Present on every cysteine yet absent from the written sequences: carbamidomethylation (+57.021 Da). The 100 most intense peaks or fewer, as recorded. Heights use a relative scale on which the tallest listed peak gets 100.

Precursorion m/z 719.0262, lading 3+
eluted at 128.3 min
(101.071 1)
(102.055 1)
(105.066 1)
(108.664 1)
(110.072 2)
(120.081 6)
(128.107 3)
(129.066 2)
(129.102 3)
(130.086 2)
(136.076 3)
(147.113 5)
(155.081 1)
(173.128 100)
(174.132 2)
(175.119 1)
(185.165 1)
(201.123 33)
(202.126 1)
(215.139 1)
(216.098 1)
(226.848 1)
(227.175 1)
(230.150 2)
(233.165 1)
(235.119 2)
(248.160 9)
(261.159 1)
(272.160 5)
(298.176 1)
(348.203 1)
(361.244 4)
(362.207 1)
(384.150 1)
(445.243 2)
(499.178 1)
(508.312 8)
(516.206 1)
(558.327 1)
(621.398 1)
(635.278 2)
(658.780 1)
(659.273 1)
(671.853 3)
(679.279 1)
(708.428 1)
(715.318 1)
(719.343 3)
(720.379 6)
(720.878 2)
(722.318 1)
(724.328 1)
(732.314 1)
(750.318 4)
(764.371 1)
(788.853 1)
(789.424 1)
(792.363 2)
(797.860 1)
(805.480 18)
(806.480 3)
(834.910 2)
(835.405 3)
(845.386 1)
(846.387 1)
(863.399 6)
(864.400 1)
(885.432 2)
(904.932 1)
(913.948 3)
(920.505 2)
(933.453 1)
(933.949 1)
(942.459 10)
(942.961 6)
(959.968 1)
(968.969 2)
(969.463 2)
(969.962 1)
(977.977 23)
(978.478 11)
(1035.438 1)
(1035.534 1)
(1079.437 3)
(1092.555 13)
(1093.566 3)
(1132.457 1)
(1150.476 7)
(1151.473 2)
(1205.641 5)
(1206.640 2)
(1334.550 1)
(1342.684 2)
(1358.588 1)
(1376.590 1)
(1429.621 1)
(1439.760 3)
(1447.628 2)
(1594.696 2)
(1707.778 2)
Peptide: SIAGGTDNPHIGDDPSIFITK
Match probability: 99%
Modifications: none
Molecular formula: C94H147N25O33
Theoretical neutral mass: 2154.0593 Da
Precursor mass error: -1.2 ppm
Matched intensity: 79%
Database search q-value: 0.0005
Taxon: Homo sapiens
Precursor neutral mass: 2154.057 Da
Termini: one end was not made by the enzyme
Peak labels:
  101.07 AG-CO internal
  110.07 imm. H
  120.08 imm. F
  129.07 AG internal
  129.10 y1-H2O
  130.09 y1-NH3
  147.11 y1
  173.13 a2
  174.13 a2 isotope
  201.12 b2
  202.13 b2 isotope
  215.14 IT internal
  216.10 GGT internal
  230.15 y2-H2O
  233.17 IF-CO internal
  235.12 PH internal
  248.16 y2
  261.16 IF internal
  272.16 b3
  298.18 PSI internal
  348.20 PHI internal
  361.24 y3
  362.21 FIT internal
  445.24 PSIF internal
  508.31 y4
  558.33 PSIFI internal
  621.40 y5
  635.28 PHIGDD internal
  671.85 y12^2+
  708.43 y6
  715.32 b15-H2O^2+
  724.33 b15^2+
  805.48 y7
  806.48 y7 isotope
  834.91 y15^2+
  885.43 y16^2+
  913.95 y17^2+
  920.51 y8
  933.45 y18-H2O^2+
  933.95 y18-H2O^2+ isotope
  942.46 y18^2+
  942.96 y18^2+ isotope
  968.97 y19-H2O^2+
  969.46 y19-H2O^2+ isotope
  969.96 y19-H2O^2+ 2nd isotope
  977.98 y19^2+
  978.48 y19^2+ isotope
  1035.53 y9
  1092.56 y10
  1093.57 y10 isotope
  1205.64 y11
  1206.64 y11 isotope
  1429.62 b15-H2O
  1439.76 y13

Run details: Material from Homo sapiens was analysed. The sample: material: brain; extract: sarkosyl-insoluble fraction; clinical group: Parkinson's disease; method: label-free LC-MS/MS, Q Exactive Plus. Digestion enzyme: trypsin. Fragmentation method: HCD.